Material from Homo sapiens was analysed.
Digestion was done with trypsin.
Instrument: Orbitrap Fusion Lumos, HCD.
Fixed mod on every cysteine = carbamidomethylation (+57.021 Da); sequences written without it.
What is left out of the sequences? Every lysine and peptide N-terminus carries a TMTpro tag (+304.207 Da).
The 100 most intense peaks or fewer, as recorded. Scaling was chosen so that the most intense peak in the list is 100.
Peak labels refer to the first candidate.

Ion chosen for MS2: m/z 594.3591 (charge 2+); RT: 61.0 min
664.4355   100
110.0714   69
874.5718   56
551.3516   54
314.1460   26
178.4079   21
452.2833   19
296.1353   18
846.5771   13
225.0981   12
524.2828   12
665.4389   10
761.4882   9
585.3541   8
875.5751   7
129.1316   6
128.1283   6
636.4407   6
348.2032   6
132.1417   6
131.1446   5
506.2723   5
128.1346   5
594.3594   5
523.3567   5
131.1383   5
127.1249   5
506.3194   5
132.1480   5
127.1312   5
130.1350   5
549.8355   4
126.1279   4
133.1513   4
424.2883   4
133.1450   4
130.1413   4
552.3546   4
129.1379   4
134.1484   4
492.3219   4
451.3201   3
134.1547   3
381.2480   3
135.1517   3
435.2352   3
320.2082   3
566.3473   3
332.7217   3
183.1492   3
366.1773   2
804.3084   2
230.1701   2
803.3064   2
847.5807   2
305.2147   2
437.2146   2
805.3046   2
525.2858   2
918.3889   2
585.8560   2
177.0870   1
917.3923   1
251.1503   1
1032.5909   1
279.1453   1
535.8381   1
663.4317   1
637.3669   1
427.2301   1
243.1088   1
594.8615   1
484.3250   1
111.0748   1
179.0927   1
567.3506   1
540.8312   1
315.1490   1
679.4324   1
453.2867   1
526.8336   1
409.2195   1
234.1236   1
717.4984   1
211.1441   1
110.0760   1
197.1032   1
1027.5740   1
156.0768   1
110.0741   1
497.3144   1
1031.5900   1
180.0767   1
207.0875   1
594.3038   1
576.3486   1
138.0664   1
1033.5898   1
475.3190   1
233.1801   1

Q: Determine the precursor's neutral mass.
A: 1186.704 Da [(m/z − 1.00728) × 2].

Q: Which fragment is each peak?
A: H immonium (110.0714); H immonium iso1 (111.0748); tag reporter (126.1279); tag reporter (127.1249); tag reporter (127.1312); tag reporter (128.1283); tag reporter (128.1346); tag reporter (129.1316); tag reporter (129.1379); tag reporter (130.1350); tag reporter (130.1413); tag reporter (131.1383); tag reporter (131.1446); tag reporter (132.1417); tag reporter (132.1480); tag reporter (133.1450); tag reporter (133.1513); tag reporter (134.1484); tag reporter (134.1547); tag reporter (135.1517); y2 (177.0870); internal IP-CO (183.1492); internal HS-CO (197.1032); internal HS-H2O (207.0875); internal IP (211.1441); internal HS (225.0981); internal LH (251.1503); y3-H2O (296.1353); intact tag (305.2147); y3 (314.1460); y3 iso1 (315.1490); internal PLH (348.2032); y4-H2O (409.2195); a1 (424.2883); y4 (427.2301); internal PLHS (435.2352); b1 (452.2833); b1 iso1 (453.2867); b6-H2O^2 (497.3144); y5-H2O (506.2723); b6^2 (506.3194); a2 (523.3567); y5 (524.2828); y5 iso1 (525.2858); b7-H2O^2 (540.8312); b7^2 (549.8355); b2 (551.3516); b2 iso1 (552.3546); prec-H2O^2 (585.3541); prec-H2O^2 iso1 (585.8560); prec^2 (594.3594); prec^2 iso1 (594.8615); a3 (636.4407); y6 (637.3669); b3 (664.4355); b3 iso1 (665.4389); b4 (761.4882); a5 (846.5771); a5 iso1 (847.5807); b5 (874.5718); b5 iso1 (875.5751)

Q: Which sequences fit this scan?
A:
- FVIPLHSA, 99%

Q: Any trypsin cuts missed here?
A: It has none.